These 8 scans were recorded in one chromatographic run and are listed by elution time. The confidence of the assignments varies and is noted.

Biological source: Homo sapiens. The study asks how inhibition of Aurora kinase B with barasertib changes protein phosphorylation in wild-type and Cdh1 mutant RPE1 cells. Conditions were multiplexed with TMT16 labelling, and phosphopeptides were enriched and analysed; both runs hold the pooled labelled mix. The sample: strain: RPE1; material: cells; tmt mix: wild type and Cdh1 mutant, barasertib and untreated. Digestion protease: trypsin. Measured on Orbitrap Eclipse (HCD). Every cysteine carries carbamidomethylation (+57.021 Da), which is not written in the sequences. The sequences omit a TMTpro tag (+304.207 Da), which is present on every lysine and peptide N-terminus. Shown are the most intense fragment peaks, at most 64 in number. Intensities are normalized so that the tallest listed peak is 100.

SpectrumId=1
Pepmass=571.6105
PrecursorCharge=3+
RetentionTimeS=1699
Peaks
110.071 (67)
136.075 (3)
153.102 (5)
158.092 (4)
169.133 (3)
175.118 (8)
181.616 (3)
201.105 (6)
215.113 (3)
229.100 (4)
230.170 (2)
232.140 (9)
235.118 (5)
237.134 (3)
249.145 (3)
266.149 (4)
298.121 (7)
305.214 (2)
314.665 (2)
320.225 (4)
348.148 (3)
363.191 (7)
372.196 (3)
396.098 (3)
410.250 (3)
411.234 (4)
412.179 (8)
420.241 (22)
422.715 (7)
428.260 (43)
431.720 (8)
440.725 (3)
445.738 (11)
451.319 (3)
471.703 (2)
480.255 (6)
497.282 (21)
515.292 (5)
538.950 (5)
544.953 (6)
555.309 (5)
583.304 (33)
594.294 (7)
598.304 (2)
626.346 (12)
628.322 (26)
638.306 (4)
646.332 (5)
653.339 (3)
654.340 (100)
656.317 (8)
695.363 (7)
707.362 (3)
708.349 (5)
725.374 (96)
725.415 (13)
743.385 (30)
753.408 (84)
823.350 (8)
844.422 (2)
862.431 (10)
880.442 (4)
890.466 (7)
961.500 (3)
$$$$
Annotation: 175.118 (y1 +R) | 232.140 (y2 +G) | 428.260 (y4 +PV) | 823.350 (y7 +PMS(+79.97)) | 412.179 (y7(2+)) | 420.241 (b1 +D) | 583.304 (b2 +Y) | 654.340 (b3 +A) | 753.408 (b4 +V) | 890.466 (b5 +H) | 445.738 (b5(2+)) | 158.092 (y1-NH3) | 215.113 (y2-NH3) | 410.250 (y4-H2O) | 411.234 (y4-NH3) | 497.282 (y5-H3PO4) | 249.145 (y5-H3PO4(2+)) | 628.322 (y6-H3PO4) | 314.665 (y6-H3PO4(2+)) | 725.374 (y7-H3PO4) | 363.191 (y7-H3PO4(2+)) | 862.431 (y8-H3PO4) | 431.720 (y8-H3PO4(2+)) | 471.703 (y8-H2O(2+)) | 961.500 (y9-H3PO4) | 598.304 (y11-H3PO4(2+)) | 594.294 (b8-H3PO4(2+)) | 555.309 (a2) | 626.346 (a3) | 725.415 (a4) | 538.950 (parent-H3PO4(3+)) | 201.105 (int PM-CO) | 229.100 (int PM) | 235.118 (int HP) | 237.134 (int VH) | 396.098 (int PMS(+79.97)) | 110.071 (imm. H) | 136.075 (imm. Y) | 305.214 (whole tag)
Match: DYAVHPMS(+79.97)PVGR (prob. 0.99)
Modifications: phosphorylation on S8
Chemical formula: C66[13C]7H115N18[15N]2O23PS
Monoisotopic mass: 1711.8078 Da
Bond coverage: 8 of 11
Species: Homo sapiens
Measured neutral mass: 1711.810 Da
Specificity: one end was not made by the enzyme

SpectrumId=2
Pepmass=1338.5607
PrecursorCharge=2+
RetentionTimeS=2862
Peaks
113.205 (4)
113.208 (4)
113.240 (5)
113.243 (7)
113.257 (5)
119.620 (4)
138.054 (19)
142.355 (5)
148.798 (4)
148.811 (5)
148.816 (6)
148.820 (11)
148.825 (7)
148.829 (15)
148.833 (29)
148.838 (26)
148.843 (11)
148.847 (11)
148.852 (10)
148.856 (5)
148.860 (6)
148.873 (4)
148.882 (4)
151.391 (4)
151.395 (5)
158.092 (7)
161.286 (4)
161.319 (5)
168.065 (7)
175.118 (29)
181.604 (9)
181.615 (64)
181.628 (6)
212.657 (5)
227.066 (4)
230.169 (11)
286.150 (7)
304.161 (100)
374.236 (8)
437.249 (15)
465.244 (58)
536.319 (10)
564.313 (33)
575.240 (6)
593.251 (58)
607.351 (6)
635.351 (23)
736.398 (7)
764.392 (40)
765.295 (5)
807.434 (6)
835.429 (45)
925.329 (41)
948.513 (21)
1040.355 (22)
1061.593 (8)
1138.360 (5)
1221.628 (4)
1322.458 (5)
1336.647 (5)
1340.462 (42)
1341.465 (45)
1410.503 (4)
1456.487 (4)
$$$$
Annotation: 175.118 (y1 +R) | 304.161 (y2 +E) | 593.251 (y5 +SSD) | 765.295 (y7 +GD) | 925.329 (y8 +C) | 1040.355 (y9 +D) | 1340.462 (y12 +GQD) | 465.244 (b1 +C) | 564.313 (b2 +V) | 635.351 (b3 +A) | 764.392 (b4 +E) | 835.429 (b5 +A) | 948.513 (b6 +L) | 1061.593 (b7 +L) | 1221.628 (b8 +C) | 1336.647 (b9 +N(+0.98)) | 158.092 (y1-NH3) | 286.150 (y2-H2O) | 575.240 (y5-H2O) | 1138.360 (y10-NH3) | 1322.458 (y12-H2O) | 437.249 (a1) | 536.319 (a2) | 607.351 (a3) | 736.398 (a4) | 807.434 (a5) | 1341.465 (y12 M+1)
Match: CVAEALLCN(+0.98)GQDDCGDSSDER (prob. 0.90)
Modifications: deamidation on N9
Chemical formula: C97[13C]7H167N29[15N]2O45S3
Monoisotopic mass: 2675.1070 Da
Bond coverage: 15 of 20
Species: Homo sapiens
Measured neutral mass: 2675.107 Da

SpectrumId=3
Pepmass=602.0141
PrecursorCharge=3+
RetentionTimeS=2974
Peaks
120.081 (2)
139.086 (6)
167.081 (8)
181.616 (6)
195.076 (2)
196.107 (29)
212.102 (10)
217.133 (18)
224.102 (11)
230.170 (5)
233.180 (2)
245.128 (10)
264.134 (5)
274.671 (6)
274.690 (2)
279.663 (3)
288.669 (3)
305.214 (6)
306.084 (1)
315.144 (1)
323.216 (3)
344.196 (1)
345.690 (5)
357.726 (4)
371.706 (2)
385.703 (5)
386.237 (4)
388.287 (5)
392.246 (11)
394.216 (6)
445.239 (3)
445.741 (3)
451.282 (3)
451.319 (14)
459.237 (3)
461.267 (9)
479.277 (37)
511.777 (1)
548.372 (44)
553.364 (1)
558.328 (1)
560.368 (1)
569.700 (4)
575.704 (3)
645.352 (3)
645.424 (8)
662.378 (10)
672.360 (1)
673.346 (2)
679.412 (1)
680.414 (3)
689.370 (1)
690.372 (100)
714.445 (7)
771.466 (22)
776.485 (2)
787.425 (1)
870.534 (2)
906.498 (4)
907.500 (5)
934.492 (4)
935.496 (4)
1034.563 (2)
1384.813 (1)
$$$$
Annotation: 451.319 (y1 +K) | 548.372 (y2 +P) | 274.690 (y2(2+)) | 645.424 (y3 +P) | 323.216 (y3(2+)) | 714.445 (y4 +S(-18.01)) | 357.726 (y4(2+)) | 771.466 (y5 +G) | 386.237 (y5(2+)) | 870.534 (y6 +V) | 392.246 (b1 +S) | 479.277 (b2 +S) | 690.372 (b4 +PN) | 787.425 (b5 +P) | 934.492 (b6 +F) | 461.267 (b2-H2O) | 672.360 (b4-H2O) | 673.346 (b4-NH3) | 451.282 (a2) | 662.378 (a4) | 906.498 (a6) | 139.086 (int S(-18.01)P-CO) | 167.081 (int S(-18.01)P) | 212.102 (int PN) | 217.133 (int PF-CO) | 224.102 (int GS(-18.01)P) | 245.128 (int PF) | 264.134 (int S(-18.01)PP) | 344.196 (int PFV) | 120.081 (imm. F) | 305.214 (whole tag) | 935.496 (b6 M+1)
Match: SSPNPFVGS(-18.01)PPK (prob. 0.90)
Modifications: dehydration on S9
Chemical formula: C71[13C]14H132N16[15N]4O22
Monoisotopic mass: 1803.0176 Da
Bond coverage: 10 of 11
Species: Homo sapiens
Measured neutral mass: 1803.020 Da

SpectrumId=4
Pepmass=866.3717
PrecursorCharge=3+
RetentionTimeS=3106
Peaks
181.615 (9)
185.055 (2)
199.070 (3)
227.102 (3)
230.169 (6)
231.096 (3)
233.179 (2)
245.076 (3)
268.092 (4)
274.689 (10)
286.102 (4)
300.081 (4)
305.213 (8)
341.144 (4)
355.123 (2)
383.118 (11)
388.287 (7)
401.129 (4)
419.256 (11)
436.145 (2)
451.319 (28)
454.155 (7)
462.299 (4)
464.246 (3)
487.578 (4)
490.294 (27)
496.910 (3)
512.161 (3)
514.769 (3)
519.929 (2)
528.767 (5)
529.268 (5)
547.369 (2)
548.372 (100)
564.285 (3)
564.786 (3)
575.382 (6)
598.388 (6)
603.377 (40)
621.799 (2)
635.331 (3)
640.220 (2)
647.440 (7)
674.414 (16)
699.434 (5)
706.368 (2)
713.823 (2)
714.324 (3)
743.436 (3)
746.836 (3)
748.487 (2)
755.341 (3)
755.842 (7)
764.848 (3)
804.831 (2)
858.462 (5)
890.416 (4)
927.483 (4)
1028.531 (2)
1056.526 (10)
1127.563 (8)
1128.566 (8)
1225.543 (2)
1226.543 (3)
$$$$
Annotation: 451.319 (y1 +K) | 548.372 (y2 +P) | 274.689 (y2(2+)) | 647.440 (y3 +V) | 419.256 (b1 +N) | 490.294 (b2 +A) | 603.377 (b3 +I) | 674.414 (b4 +A) | 743.436 (b5-H3PO4) | 858.462 (b6-H3PO4) | 1225.543 (b9-H3PO4) | 462.299 (a2) | 575.382 (a3) | 231.096 (int TE) | 305.213 (whole tag) | 1226.543 (b9-H3PO4 M+1)
Match: NAIAS(+79.97)DS(+79.97)EADS(+79.97)DTEVPK (prob. 0.55) / NAIAS(+79.97)DS(+79.97)EADSDT(+79.97)EVPK (prob. 0.30) / NAIAS(+79.97)DSEADS(+79.97)DT(+79.97)EVPK (prob. 0.10)
Species: Homo sapiens
Measured neutral mass: 2596.093 Da

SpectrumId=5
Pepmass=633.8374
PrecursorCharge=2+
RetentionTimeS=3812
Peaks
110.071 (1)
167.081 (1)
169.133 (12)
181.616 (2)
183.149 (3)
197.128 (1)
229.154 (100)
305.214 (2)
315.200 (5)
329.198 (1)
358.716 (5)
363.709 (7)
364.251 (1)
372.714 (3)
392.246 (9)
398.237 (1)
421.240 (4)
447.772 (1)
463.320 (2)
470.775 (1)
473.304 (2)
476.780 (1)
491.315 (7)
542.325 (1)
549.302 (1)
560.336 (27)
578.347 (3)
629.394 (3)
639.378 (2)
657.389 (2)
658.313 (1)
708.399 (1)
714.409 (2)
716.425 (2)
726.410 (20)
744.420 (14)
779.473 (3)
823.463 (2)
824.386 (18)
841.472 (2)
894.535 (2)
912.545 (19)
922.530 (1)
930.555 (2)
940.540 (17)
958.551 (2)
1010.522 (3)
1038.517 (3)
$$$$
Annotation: 229.154 (y2 +PL) | 392.246 (b1 +S) | 491.315 (b2 +V) | 658.313 (b3 +S(+79.97)) | 1038.517 (b7) | 473.304 (b2-H2O) | 560.336 (b3-H3PO4) | 657.389 (b4-H3PO4) | 744.420 (b5-H3PO4) | 824.386 (b5-H2O) | 841.472 (b6-H3PO4) | 940.540 (b7-H3PO4) | 364.251 (a1) | 463.320 (a2) | 1010.522 (a7) | 169.133 (int PV-CO) | 197.128 (int PV) | 305.214 (whole tag)
Match: SVS(+79.97)PSPVPL (prob. 0.98)
Modifications: phosphorylation on S3
Chemical formula: C48[13C]7H93N10[15N]2O19P
Monoisotopic mass: 1265.6593 Da
Bond coverage: 4 of 8
Species: Homo sapiens
Measured neutral mass: 1265.660 Da
Specificity: one end was not made by the enzyme

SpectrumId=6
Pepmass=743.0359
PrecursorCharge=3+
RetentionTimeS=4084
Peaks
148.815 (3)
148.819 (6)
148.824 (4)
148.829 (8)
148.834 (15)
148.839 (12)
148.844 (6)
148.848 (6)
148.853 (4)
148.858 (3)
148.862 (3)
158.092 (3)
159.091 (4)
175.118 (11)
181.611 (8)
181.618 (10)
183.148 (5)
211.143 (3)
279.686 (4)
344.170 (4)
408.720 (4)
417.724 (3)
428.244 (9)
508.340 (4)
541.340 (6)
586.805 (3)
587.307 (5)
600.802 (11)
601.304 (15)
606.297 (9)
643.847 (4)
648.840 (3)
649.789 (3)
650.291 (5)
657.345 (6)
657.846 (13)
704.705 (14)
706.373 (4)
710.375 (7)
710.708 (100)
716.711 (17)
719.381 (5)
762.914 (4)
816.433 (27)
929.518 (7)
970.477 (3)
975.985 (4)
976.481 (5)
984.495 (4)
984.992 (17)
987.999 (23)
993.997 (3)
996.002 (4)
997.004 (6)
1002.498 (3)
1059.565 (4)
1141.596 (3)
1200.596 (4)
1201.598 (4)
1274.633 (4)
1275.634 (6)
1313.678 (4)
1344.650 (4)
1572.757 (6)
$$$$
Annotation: 175.118 (y1 +R) | 606.297 (y5) | 719.381 (y6 +L) | 816.433 (y7 +P) | 408.720 (y7(2+)) | 929.518 (y8 +L) | 1274.633 (y11 +SEE) | 279.686 (b2(2+) +PR) | 649.789 (b8(2+)) | 158.092 (y1-NH3) | 344.170 (y2-NH3) | 541.340 (b2-NH3) | 428.244 (b5-H3PO4(2+)) | 1200.596 (b8-H3PO4) | 600.802 (b8-H3PO4(2+)) | 1313.678 (b9-H3PO4) | 657.345 (b9-H3PO4(2+)) | 710.375 (parent-H3PO4(3+)) | 159.091 (imm. W) | 601.304 (b8-H3PO4(2+) M+1) | 650.291 (b8(2+) M+1) | 1201.598 (b8-H3PO4 M+1) | 1275.634 (y11 M+1)
Match: PRPMS(+79.97)SEELPLASSWR (prob. 0.90)
Modifications: phosphorylation on S5
Chemical formula: C88[13C]7H153N24[15N]2O31PS
Monoisotopic mass: 2226.0829 Da
Bond coverage: 7 of 15
Species: Homo sapiens
Measured neutral mass: 2226.086 Da

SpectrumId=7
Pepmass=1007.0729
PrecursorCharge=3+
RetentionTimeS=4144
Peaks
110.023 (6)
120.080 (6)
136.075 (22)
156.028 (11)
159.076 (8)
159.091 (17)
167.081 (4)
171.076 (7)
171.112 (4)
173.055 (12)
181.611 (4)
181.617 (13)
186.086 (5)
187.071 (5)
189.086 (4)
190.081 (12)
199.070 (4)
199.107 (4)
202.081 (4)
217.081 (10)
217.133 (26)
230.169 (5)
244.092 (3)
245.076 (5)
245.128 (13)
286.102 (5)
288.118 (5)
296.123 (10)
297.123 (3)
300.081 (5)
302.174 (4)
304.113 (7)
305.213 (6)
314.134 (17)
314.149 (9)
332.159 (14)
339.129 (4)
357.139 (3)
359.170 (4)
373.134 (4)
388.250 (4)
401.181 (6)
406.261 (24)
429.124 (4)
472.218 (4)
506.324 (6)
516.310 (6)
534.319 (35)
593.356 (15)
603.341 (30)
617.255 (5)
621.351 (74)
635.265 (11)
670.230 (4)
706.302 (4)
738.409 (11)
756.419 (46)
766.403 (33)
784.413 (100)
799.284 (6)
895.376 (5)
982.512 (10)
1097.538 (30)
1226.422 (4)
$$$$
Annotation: 190.081 (y2 +NG) | 895.376 (y9) | 406.261 (b1 +T) | 534.319 (b2 +Q) | 621.351 (b3 +S) | 784.413 (b4 +Y) | 982.512 (b6 +PT) | 1097.538 (b7 +D) | 173.055 (y2-NH3) | 244.092 (y3-NH3) | 516.310 (b2-H2O) | 603.341 (b3-H2O) | 766.403 (b4-H2O) | 506.324 (a2) | 593.356 (a3) | 756.419 (a4) | 159.076 (int DA-CO) | 171.076 (int ST-H2O) | 171.112 (int PT-CO) | 186.086 (int AN) | 187.071 (int DA) | 189.086 (int ST) | 199.070 (int TD-H2O) | 199.107 (int PT) | 217.081 (int TD) | 217.133 (int PF-CO) | 245.076 (int DE) | 245.128 (int PF) | 286.102 (int STD-H2O) | 288.118 (int TDA) | 296.123 (int PTD-H2O) | 304.113 (int STD) | 314.134 (int PTD) | 314.149 (int PFS-H2O) | 332.159 (int PFS) | 359.170 (int NPF) | 635.265 (int PFSSTD) | 120.080 (imm. F) | 136.075 (imm. Y) | 159.091 (imm. W) | 305.213 (whole tag)
Match: TQSYPTDWSDDES(+79.97)NNPFSSTDANG (prob. 0.45) / TQSYPTDWS(+79.97)DDESNNPFSSTDANG (prob. 0.35)
Species: Homo sapiens
Measured neutral mass: 3018.197 Da

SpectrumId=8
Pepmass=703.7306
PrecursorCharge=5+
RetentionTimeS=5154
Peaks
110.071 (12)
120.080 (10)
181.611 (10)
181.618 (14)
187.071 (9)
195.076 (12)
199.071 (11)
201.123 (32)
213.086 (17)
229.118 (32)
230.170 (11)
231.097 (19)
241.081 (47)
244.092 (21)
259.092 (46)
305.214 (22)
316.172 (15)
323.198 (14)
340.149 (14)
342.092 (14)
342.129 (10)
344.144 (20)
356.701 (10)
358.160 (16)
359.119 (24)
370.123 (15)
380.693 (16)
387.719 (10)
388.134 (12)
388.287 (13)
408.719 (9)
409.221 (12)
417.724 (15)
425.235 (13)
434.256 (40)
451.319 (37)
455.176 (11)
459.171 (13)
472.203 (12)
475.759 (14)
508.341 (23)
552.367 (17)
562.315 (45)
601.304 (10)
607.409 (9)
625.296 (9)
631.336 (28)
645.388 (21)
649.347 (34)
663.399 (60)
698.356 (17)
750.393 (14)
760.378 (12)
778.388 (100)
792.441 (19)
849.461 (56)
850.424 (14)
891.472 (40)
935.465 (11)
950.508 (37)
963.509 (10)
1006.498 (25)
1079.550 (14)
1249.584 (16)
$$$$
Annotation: 451.319 (y1 +K) | 552.367 (y2 +T) | 663.399 (y3 +E(-18.01)) | 792.441 (y4 +E) | 849.461 (y5 +G) | 425.235 (y5(2+)) | 950.508 (y6 +T) | 475.759 (y6(2+)) | 1079.550 (y7 +E) | 434.256 (b1 +E) | 562.315 (b2 +Q) | 649.347 (b3 +S) | 778.388 (b4 +E) | 891.472 (b5 +L) | 1006.498 (b6 +D) | 1249.584 (b8 +QD) | 645.388 (y3-H2O) | 323.198 (y3-H2O(2+)) | 387.719 (y4-H2O(2+)) | 631.336 (b3-H2O) | 760.378 (b4-H2O) | 750.393 (a4) | 187.071 (int GE) | 195.076 (int E(-18.01)T-H2O) | 201.123 (int LD-CO) | 213.086 (int E(-18.01)T) | 229.118 (int LD) | 231.097 (int ET) | 241.081 (int EE(-18.01)) | 244.092 (int DQ) | 259.092 (int EE) | 340.149 (int ELD-H2O) | 342.129 (int EE(-18.01)T) | 344.144 (int DLD) | 358.160 (int ELD) | 359.119 (int DQD) | 370.123 (int EEE-H2O) | 388.134 (int EEE) | 459.171 (int DLDD) | 472.203 (int LDQD) | 305.214 (whole tag)
Match: EQSELDQDLDDVEEVEEEETGEE(-18.01)TK (prob. 0.85)
Modifications: dehydration on E23
Chemical formula: C133[13C]14H230N30[15N]4O64
Monoisotopic mass: 3513.6139 Da
Bond coverage: 14 of 24
Species: Homo sapiens
Measured neutral mass: 3513.617 Da